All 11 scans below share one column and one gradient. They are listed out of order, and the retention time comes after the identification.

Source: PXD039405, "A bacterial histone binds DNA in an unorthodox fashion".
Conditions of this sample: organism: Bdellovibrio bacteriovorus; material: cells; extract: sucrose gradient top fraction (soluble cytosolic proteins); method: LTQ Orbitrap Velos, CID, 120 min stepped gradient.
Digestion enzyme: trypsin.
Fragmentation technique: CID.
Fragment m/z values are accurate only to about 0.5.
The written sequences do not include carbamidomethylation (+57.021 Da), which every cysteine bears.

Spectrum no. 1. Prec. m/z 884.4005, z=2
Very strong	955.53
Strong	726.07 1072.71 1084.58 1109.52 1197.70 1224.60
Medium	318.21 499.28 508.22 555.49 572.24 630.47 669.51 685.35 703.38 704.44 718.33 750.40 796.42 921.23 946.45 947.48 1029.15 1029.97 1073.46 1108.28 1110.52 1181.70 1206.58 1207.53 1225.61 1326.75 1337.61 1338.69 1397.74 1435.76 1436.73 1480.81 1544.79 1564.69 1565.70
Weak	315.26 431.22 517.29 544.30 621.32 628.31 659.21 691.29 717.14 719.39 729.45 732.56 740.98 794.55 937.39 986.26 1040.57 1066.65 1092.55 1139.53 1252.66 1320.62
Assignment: SDDLLDYDIRNDEGK
Assignment confidence: 99%
Labelled peaks: 315.26 y3-H2O, 318.21 b3, 544.30 b5, 555.49 y9++, 659.21 b6, 669.51 y11++, 718.33 y6, 719.39 y6 isotope, 726.07 y12++, 937.39 b8, 946.45 y8, 947.48 y8 isotope, 1092.55 y9-NH3, 1109.52 y9, 1110.52 y9 isotope, 1206.58 b10, 1224.60 y10, 1225.61 y10 isotope, 1337.61 y11, 1338.69 y11 isotope, 1435.76 b12, 1436.73 b12 isotope, 1564.69 b13, 1565.70 y13
Retention time: 96.4 min

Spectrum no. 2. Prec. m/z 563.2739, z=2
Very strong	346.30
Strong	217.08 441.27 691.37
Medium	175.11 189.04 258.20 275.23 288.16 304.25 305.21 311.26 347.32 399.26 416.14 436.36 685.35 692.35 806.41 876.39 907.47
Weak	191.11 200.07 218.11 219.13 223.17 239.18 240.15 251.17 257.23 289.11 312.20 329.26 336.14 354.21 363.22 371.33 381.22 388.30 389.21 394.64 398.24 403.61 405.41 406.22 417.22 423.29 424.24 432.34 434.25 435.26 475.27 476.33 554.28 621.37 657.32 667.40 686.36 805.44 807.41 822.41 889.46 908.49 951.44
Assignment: AFTDHLHER
Assignment confidence: 99%
Labelled peaks: 175.11 y1, 191.11 a2, 219.13 b2, 304.25 y2, 346.30 y5++, 423.29 y3-H2O, 435.26 b4, 441.27 y3, 657.32 a6, 667.40 b6-H2O, 685.35 b6, 686.36 b6 isotope, 691.37 y5, 692.35 y5 isotope, 806.41 y6, 807.41 y6 isotope, 822.41 b7, 889.46 y7-H2O, 907.47 y7, 908.49 y7 isotope, 951.44 b8
Retention time: 37.7 min

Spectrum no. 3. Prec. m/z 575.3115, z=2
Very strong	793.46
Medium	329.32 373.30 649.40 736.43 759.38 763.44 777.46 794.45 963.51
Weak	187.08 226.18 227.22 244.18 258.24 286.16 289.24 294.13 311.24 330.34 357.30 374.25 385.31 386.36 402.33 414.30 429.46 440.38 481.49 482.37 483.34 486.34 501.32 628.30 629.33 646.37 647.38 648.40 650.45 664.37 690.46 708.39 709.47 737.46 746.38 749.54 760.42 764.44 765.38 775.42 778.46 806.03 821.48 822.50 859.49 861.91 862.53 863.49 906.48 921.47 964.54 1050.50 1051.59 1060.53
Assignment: VSGIGSYLPEK
Assignment confidence: 99%
Labelled peaks: 187.08 b2, 226.18 b3-H2O, 244.18 b3, 258.24 y2-H2O, 329.32 a4, 357.30 b4, 373.30 y3, 374.25 y3 isotope, 414.30 b5, 486.34 y4, 501.32 b6, 646.37 b7-H2O, 647.38 b7-H2O isotope, 649.40 y5, 650.45 y5 isotope, 664.37 b7, 736.43 y6, 737.46 y6 isotope, 759.38 b8-H2O, 760.42 b8-H2O isotope, 775.42 y7-H2O, 777.46 b8, 778.46 b8 isotope, 793.46 y7, 794.45 y7 isotope, 906.48 y8, 963.51 y9, 964.54 y9 isotope, 1050.50 y10, 1051.59 y10 isotope
Retention time: 89.5 min

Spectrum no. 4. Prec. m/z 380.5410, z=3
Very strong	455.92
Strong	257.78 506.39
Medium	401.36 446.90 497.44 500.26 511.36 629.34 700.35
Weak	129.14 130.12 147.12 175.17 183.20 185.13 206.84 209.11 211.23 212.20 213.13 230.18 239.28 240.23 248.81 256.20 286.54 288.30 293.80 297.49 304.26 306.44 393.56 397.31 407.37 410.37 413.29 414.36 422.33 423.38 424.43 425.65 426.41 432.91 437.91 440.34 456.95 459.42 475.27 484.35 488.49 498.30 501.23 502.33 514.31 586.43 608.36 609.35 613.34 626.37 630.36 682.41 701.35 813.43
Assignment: KTPLADTHEK
Assignment confidence: 99%
Labelled peaks: 129.14 y1-H2O, 147.12 y1, 213.13 b2-NH3, 230.18 b2, 256.20 b5++, 257.78 y4++, 413.29 y3, 414.36 y3 isotope, 422.33 b4-H2O, 440.34 b4, 446.90 y8-H2O++, 455.92 y8++, 497.44 b9++ or y9-H2O++, 506.39 y9++, 511.36 b5, 514.31 y4, 626.37 b6, 629.34 y5, 630.36 y5 isotope, 700.35 y6, 701.35 y6 isotope, 813.43 y7
Retention time: 24.2 min

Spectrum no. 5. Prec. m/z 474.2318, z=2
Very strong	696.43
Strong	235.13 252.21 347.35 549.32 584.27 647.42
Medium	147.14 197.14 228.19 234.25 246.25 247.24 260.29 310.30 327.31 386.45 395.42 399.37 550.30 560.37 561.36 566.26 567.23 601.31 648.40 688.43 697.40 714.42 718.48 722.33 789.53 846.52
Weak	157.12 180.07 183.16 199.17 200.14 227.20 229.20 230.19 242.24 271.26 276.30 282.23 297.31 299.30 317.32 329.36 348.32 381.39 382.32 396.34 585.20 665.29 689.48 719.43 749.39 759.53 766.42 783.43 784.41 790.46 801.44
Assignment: NHFSDISK
Assignment confidence: 99%
Labelled peaks: 147.14 y1, 234.25 y2, 235.13 b2-NH3, 252.21 b2, 329.36 y3-H2O, 347.35 y3, 381.39 b3-H2O, 382.32 b3-NH3, 399.37 b3, 549.32 y5, 550.30 y5 isotope, 584.27 b5-NH3, 585.20 b5-NH3 isotope, 601.31 b5, 696.43 y6, 714.42 b6, 783.43 b7-H2O, 801.44 b7
Retention time: 33.2 min

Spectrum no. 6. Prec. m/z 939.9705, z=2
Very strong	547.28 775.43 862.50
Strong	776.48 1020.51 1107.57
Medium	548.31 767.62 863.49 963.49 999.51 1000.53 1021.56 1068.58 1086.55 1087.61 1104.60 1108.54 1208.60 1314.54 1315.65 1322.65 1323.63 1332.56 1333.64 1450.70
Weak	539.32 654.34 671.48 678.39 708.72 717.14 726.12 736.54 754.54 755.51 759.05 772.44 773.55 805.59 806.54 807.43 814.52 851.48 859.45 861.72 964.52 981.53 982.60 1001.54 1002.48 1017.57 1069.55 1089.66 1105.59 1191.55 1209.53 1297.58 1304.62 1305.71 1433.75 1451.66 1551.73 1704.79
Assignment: ITLTQNTSGTSPMPQFR
Assignment confidence: 99%
Labelled peaks: 539.32 b5-H2O, 547.28 y4, 548.31 y4 isotope, 654.34 b6-NH3, 671.48 b6, 678.39 y5, 754.54 b7-H2O, 767.62 y14-H2O++, 772.44 b7, 775.43 y6, 776.48 y6 isotope, 859.45 b8, 862.50 y7, 863.49 y7 isotope, 963.49 y8, 964.52 y8 isotope, 999.51 b10-H2O, 1000.53 b10-NH3, 1001.54 b10-NH3 isotope, 1017.57 b10, 1020.51 y9, 1021.56 y9 isotope, 1086.55 b11-H2O, 1087.61 b11-H2O isotope, 1089.66 y10-H2O, 1104.60 b11, 1105.59 b11 isotope, 1107.57 y10, 1108.54 y10 isotope, 1191.55 y11-NH3, 1208.60 y11, 1209.53 y11 isotope, 1304.62 y12-H2O, 1305.71 y12-NH3, 1322.65 y12, 1323.63 y12 isotope, 1332.56 b13, 1333.64 b13 isotope, 1433.75 y13-NH3, 1450.70 y13, 1451.66 y13 isotope, 1551.73 y14, 1704.79 b16
Retention time: 103.8 min

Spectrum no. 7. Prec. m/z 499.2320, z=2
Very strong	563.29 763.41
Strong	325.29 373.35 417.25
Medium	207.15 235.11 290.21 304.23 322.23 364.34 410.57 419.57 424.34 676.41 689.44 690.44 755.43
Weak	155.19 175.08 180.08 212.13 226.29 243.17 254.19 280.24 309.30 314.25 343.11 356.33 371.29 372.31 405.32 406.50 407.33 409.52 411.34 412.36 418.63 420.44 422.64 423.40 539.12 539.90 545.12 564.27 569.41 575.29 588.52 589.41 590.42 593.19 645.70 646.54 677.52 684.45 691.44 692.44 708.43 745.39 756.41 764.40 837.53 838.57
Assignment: AYSIASDDR
Assignment confidence: 99%
Labelled peaks: 175.08 y1, 207.15 a2, 235.11 b2, 290.21 y2, 304.23 b3-H2O, 322.23 b3, 373.35 y7-H2O++, 405.32 y3, 407.33 a4, 417.25 b4-H2O, 563.29 y5, 564.27 y5 isotope, 575.29 b6-H2O, 676.41 y6, 677.52 y6 isotope, 690.44 b7-H2O, 691.44 b7-H2O isotope, 708.43 b7, 745.39 y7-H2O, 763.41 y7, 764.40 y7 isotope
Retention time: 47.3 min

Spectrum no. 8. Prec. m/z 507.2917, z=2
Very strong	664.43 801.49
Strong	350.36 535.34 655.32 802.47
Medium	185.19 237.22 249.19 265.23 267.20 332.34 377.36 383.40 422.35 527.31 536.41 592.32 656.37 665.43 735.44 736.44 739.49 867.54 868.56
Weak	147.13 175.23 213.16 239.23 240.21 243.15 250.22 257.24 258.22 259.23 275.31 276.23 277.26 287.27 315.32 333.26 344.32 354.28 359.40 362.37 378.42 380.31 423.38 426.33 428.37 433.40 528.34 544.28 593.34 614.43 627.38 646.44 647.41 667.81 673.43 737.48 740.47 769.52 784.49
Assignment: LVHELFQK
Assignment confidence: 99%
Labelled peaks: 147.13 y1, 185.19 a2, 213.16 b2, 240.21 b4++, 257.24 y2-H2O, 258.22 y2-NH3, 275.31 y2, 332.34 b3-H2O, 350.36 b3, 422.35 y3, 423.38 y3 isotope, 535.34 y4, 536.41 y4 isotope, 592.32 b5, 593.34 b5 isotope, 646.44 y5-H2O, 664.43 y5, 665.43 y5 isotope, 739.49 b6, 740.47 b6 isotope, 784.49 y6-NH3, 801.49 y6, 802.47 y6 isotope, 867.54 b7, 868.56 b7 isotope
Retention time: 57.7 min

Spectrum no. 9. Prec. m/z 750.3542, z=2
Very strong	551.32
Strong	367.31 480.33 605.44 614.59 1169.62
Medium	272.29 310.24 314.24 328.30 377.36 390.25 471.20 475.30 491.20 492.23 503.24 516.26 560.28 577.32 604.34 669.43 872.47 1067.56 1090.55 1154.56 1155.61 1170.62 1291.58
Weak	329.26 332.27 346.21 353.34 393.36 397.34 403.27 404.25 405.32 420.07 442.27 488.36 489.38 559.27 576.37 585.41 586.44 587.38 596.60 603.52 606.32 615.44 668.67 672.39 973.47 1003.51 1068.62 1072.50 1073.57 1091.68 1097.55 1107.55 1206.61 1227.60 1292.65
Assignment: AHHSGLNNFEVM[Oxidation]K
Assignment confidence: 99%
Labelled peaks: 328.30 b3-H2O, 346.21 b3, 393.36 y3, 585.41 b6-H2O, 603.52 b6, 669.43 y5, 1067.56 y9, 1068.62 y9 isotope, 1090.55 b10-NH3, 1091.68 b10-NH3 isotope, 1107.55 b10, 1154.56 y10, 1155.61 y10 isotope, 1206.61 b11, 1291.58 y11, 1292.65 y11 isotope
Retention time: 39.5 min

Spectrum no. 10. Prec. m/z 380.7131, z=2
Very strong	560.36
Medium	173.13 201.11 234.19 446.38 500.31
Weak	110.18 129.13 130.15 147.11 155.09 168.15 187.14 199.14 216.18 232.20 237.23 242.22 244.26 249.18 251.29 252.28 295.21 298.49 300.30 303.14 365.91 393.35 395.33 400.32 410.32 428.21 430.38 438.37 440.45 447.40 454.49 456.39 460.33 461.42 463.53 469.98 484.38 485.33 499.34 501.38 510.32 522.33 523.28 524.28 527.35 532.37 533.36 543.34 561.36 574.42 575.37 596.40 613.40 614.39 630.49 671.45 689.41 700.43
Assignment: AENIVSK
Assignment confidence: 99%
Labelled peaks: 129.13 y1-H2O, 147.11 y1, 173.13 a2, 201.11 b2, 216.18 y2-H2O, 234.19 y2, 410.32 b4-H2O, 428.21 b4, 446.38 y4, 447.40 y4 isotope, 510.32 b5-NH3, 527.35 b5, 543.34 y5-NH3, 560.36 y5, 561.36 y5 isotope, 596.40 b6-H2O, 671.45 y6-H2O, 689.41 y6
Retention time: 29.3 min

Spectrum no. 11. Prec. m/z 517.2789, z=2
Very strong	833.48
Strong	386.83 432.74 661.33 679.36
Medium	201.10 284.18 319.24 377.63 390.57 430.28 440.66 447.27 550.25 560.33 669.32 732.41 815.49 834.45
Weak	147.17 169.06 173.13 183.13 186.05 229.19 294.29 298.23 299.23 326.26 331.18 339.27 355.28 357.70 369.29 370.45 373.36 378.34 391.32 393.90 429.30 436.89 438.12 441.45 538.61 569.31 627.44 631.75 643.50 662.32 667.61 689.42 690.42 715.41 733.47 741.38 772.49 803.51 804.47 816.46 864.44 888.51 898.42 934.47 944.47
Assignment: VTTATLQGDK
Assignment confidence: 99%
Labelled peaks: 147.17 y1, 173.13 a2, 183.13 b2-H2O, 201.10 b2, 284.18 b3-H2O, 319.24 y3, 331.18 y6++, 355.28 b4-H2O, 373.36 b4, 429.30 y4-H2O, 430.28 y4-NH3, 447.27 y4, 560.33 y5, 569.31 b6-H2O, 661.33 y6, 662.32 y6 isotope, 715.41 b7, 732.41 y7, 733.47 y7 isotope, 772.49 b8, 815.49 y8-H2O, 833.48 y8, 834.45 y8 isotope, 934.47 y9
Retention time: 39.5 min